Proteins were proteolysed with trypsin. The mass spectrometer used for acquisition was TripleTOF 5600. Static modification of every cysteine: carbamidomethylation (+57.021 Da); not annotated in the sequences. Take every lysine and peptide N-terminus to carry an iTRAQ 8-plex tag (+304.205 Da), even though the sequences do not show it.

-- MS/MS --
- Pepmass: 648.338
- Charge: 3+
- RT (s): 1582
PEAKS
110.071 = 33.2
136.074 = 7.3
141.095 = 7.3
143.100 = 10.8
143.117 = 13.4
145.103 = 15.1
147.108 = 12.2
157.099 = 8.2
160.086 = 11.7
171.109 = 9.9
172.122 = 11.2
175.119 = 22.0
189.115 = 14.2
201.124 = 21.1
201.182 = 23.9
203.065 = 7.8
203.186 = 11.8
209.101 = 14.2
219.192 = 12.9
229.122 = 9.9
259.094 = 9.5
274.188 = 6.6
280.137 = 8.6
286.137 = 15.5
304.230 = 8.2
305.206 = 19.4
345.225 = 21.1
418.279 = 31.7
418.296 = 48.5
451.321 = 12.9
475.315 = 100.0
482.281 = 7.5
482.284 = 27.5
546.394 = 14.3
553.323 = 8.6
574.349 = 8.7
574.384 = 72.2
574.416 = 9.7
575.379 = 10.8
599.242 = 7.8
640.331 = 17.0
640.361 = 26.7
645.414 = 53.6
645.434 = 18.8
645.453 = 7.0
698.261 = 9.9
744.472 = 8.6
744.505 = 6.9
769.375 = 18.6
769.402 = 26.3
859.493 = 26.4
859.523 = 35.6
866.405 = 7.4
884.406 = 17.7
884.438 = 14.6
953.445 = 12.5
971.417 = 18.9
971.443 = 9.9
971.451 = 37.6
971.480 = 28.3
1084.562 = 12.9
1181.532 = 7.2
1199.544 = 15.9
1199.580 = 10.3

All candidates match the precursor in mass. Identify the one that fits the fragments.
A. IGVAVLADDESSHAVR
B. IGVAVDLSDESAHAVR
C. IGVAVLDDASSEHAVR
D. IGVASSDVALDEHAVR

B, which is IGVAVDLSDESAHAVR. Matched b and y ions stand at 10 for A, 17 for B, 11 for C and 8 for D.

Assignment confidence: 99%
Fragment matches: y1 (175.12), y2 (274.19), y3 (345.23), y4 (482.28), y5 (553.32), y6 (640.36), y7 (769.40), y8 (884.44), y9 (971.45), y10 (1084.56), y11 (1199.58), b1 (418.30), b2 (475.32), b3 (574.38), b4 (645.41), b5 (744.51), b6 (859.52), y8-H2O (866.41), y9-H2O (953.45), y11-H2O (1181.53), a3 (546.39), int(VA-CO) (143.12), int(GV) (157.10), int(VA) (171.11), int(LS) (201.12), int(SD) (203.07), int(AH) (209.10), int(DL) (229.12), int(AHA) (280.14), int(AVD) (286.14), H immonium (110.07), b3 13C (575.38)